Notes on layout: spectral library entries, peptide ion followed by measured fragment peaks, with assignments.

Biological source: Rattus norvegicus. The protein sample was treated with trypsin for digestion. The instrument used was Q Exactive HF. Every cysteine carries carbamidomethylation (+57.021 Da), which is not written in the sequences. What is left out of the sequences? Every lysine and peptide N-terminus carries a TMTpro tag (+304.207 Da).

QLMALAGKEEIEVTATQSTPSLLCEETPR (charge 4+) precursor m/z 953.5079
173.092 -> 4 = internal-TA
175.119 -> 3 = y1
185.092 -> 3 = internal-PS
201.123 -> 3 = internal-VT
230.113 -> 5 = internal-TQ
243.134 -> 3 = internal-EI
272.171 -> 10 = y2
280.165 -> 3 = internal-PSL-H2O
298.176 -> 4 = internal-PSL
299.135 -> 4
373.219 -> 8 = y3
388.288 -> 3
433.273 -> 7 = b1
451.320 -> 3
502.262 -> 4 = y4
546.358 -> 11 = b2
561.368 -> 3 = internal-AGK
619.373 -> 5 = internal-GKE
631.305 -> 6 = y5
677.397 -> 19 = b3
690.412 -> 3 = internal-AGKE
748.434 -> 57 = b4
791.335 -> 21 = y6
819.453 -> 8
861.518 -> 34 = b5
904.419 -> 17 = y7
932.554 -> 25 = b6
989.577 -> 3 = b7
990.541 -> 7
1017.503 -> 7 = y8
1104.535 -> 10 = y9
1157.562 -> 3
1183.574 -> 4 = y10-H2O
1201.587 -> 100 = y10
1302.636 -> 13 = y11
1353.647 -> 7
1389.667 -> 17 = y12
1421.879 -> 41 = b8
1517.723 -> 4 = y13
1550.922 -> 29 = b9
1618.773 -> 4 = y14
1651.971 -> 4 = a10
1679.964 -> 69 = b10
1765.057 -> 4 = a11
1793.048 -> 50 = b11
1807.970 -> 12
1894.096 -> 5 = a12
1905.132 -> 13
1922.090 -> 86 = b12
1993.164 -> 4 = a13
2021.159 -> 47 = b13
2078.193 -> 5
2104.196 -> 16 = b14-H2O
2122.205 -> 36 = b14
2175.234 -> 15 = b15-H2O
2193.244 -> 11 = b15
2250.274 -> 3
2276.281 -> 9 = b16-H2O
2293.295 -> 14
2422.353 -> 4 = b17
2473.357 -> 3
2490.377 -> 4
2509.384 -> 3 = b18
2591.418 -> 3
Confidence: firm, 99%

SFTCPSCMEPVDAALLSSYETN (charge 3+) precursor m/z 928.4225
136.076 -> 16 = immonium Y
167.081 -> 3 = internal-PS-H2O
169.133 -> 10 = internal-PV-CO
184.108 -> 4
185.092 -> 4 = internal-PS
197.128 -> 5 = internal-PV
202.119 -> 4
216.098 -> 4 = y2-H2O
217.082 -> 7 = y2-NH3
223.108 -> 5 = internal-SY-CO
234.108 -> 20 = y2
236.103 -> 7
251.103 -> 3 = internal-SY
258.108 -> 4 = internal-DAA
261.090 -> 4 = internal-ME
293.113 -> 6 = internal-YE
311.679 -> 4
312.155 -> 23 = internal-PVD
320.124 -> 3
327.112 -> 8 = internal-CPS-H2O
327.130 -> 5
345.122 -> 5 = internal-CPS
345.140 -> 4 = y3-H2O
348.256 -> 4
371.192 -> 5 = internal-DAAL
383.193 -> 14 = internal-PVDA
392.246 -> 7 = b1
421.121 -> 5 = internal-CME
426.234 -> 4
451.320 -> 4
454.229 -> 15 = internal-PVDAA
539.316 -> 15 = b2
567.313 -> 14 = internal-PVDAAL
582.360 -> 3
605.206 -> 11 = internal-PSCME
622.352 -> 8 = b3-H2O
640.363 -> 25 = b3
680.397 -> 5
691.373 -> 4
709.384 -> 9
772.398 -> 15 = a4
778.481 -> 4
782.382 -> 16 = b4-H2O
799.391 -> 7
800.393 -> 100 = b4
835.503 -> 5
897.445 -> 4 = b5
966.467 -> 12 = b6-H2O
984.478 -> 17 = b6
1035.489 -> 6
1038.626 -> 4
1053.499 -> 10
1058.430 -> 3
1116.514 -> 5 = a7
1126.498 -> 9 = b7-H2O
1144.509 -> 18 = b7
1184.539 -> 5
1275.549 -> 12 = b8
1376.597 -> 4 = a9
1386.581 -> 5 = b9-H2O
1404.592 -> 47 = b9
1786.775 -> 6 = b13
2035.102 -> 4
2203.191 -> 3
Confidence: firm, 99%

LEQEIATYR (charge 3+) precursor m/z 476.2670
110.071 -> 3
120.081 -> 5
136.076 -> 15 = immonium Y
145.097 -> 2 = internal-AT-CO
157.133 -> 3 = internal-IA-CO
158.092 -> 8 = y1-NH3
173.092 -> 2 = internal-AT
175.119 -> 26 = y1
185.128 -> 3 = internal-IA
195.076 -> 3
195.655 -> 2
197.128 -> 5
206.092 -> 5
212.103 -> 2
213.087 -> 2
215.139 -> 4
230.170 -> 4
237.123 -> 9 = internal-TY-CO
240.098 -> 8 = internal-EQ-H2O
241.082 -> 13
258.108 -> 6 = internal-EQ
265.118 -> 5 = internal-TY
274.174 -> 3
305.214 -> 20 = tag ion
318.145 -> 3
321.155 -> 16 = y2-NH3
324.119 -> 3
338.182 -> 11 = y2
352.114 -> 5
390.303 -> 17 = a1
404.283 -> 2
417.295 -> 4
418.298 -> 74 = b1
419.193 -> 2
422.203 -> 6 = y3-NH3
436.254 -> 3
439.229 -> 28 = y3
451.320 -> 5
466.240 -> 3
492.256 -> 10 = y4-H2O
493.238 -> 4 = y4-NH3
510.267 -> 100 = y4
519.346 -> 9 = a2
546.337 -> 2
547.341 -> 67 = b2
564.367 -> 14
567.295 -> 6
605.340 -> 2 = y5-H2O
623.351 -> 51 = y5
647.404 -> 8 = a3
675.399 -> 44 = b3
734.381 -> 7 = y6-H2O
752.393 -> 27 = y6
759.419 -> 4
769.405 -> 3
776.446 -> 12 = a4
786.431 -> 2 = b4-H2O
787.415 -> 7 = b4-NH3
803.439 -> 2
804.441 -> 43 = b4
845.414 -> 4
862.441 -> 3 = y7-H2O
863.425 -> 5 = y7-NH3
880.451 -> 3 = y7
Confidence: firm, 99%

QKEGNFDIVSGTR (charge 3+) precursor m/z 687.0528
110.071 -> 5
158.092 -> 1 = y1-NH3
175.119 -> 5 = y1
230.170 -> 5
232.177 -> 2
233.180 -> 3
305.214 -> 4 = tag ion
323.225 -> 6
333.188 -> 1 = y3
348.257 -> 1
388.289 -> 2
403.194 -> 1 = y4-NH3
420.220 -> 2 = y4
433.272 -> 2 = b1
451.320 -> 3
519.289 -> 2 = y5
562.351 -> 1
632.373 -> 16 = y6
635.405 -> 1
697.347 -> 2
747.400 -> 2 = y7
821.428 -> 1
836.491 -> 1
894.466 -> 2 = y8
994.617 -> 2 = b3
1008.507 -> 1 = y9
1065.533 -> 7 = y10
1165.682 -> 2 = b5
1194.573 -> 4 = y11
1217.203 -> 1
1267.644 -> 7
1308.821 -> 4
1379.727 -> 1
1427.778 -> 14 = b7
1467.748 -> 3
1540.862 -> 4 = b8
1595.803 -> 1
1626.877 -> 4 = y12
1639.938 -> 1 = b9
1666.836 -> 2
1671.855 -> 2
1720.850 -> 3
1725.869 -> 4
1738.872 -> 18
1742.890 -> 11
1745.895 -> 10
1754.938 -> 2
1767.873 -> 2
1769.880 -> 3
1774.900 -> 1
1810.958 -> 1
1826.971 -> 2
1828.979 -> 4
1838.986 -> 2
1854.985 -> 2
1868.988 -> 2
1881.990 -> 15
1899.009 -> 100
1928.007 -> 5
2041.121 -> 3
2059.143 -> 43 = prec
2423.369 -> 1
2585.513 -> 2
2588.533 -> 1
Confidence: firm, 99%